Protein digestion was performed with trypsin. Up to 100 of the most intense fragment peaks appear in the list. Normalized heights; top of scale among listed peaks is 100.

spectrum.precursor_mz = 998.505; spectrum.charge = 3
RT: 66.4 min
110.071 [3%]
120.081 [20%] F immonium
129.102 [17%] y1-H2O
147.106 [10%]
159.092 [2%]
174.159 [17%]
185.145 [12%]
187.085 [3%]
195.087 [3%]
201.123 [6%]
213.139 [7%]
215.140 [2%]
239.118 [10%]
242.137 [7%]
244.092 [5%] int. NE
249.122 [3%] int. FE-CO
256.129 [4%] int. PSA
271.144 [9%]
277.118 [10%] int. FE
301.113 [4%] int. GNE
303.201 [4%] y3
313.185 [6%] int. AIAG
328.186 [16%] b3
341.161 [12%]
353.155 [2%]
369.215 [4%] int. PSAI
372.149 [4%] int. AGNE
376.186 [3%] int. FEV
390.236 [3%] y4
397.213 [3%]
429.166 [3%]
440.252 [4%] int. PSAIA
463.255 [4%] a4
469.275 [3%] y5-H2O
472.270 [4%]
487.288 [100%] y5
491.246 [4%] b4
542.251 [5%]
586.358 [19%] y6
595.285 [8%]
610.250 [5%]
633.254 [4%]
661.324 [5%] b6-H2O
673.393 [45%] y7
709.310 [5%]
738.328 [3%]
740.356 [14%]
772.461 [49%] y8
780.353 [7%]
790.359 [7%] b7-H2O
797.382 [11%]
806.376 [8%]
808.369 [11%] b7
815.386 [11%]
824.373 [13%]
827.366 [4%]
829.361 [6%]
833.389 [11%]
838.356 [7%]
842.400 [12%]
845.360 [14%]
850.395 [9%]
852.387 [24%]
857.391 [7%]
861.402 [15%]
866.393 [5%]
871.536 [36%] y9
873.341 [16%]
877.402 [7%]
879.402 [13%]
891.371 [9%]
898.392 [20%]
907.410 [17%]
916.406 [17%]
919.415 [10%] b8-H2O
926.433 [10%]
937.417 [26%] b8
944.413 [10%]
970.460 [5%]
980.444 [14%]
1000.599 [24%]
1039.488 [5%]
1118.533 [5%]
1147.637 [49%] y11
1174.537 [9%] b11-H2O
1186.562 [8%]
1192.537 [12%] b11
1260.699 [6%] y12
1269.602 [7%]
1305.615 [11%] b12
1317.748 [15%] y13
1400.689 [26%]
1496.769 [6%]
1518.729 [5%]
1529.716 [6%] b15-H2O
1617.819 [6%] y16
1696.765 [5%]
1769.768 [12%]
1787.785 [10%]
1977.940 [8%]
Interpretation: VLDYSTEEPSAIAGNEGLFEVVSVPSGVK
Estimated confidence: 99%
PTMs: none | Formula: C133H209N31O47 | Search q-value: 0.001 | Measured neutral mass: 2992.493 Da | Order not fixed by the main ion series: V1-D3, S5-E7, P9-A11, G14-E16, F19-E20, G27-K29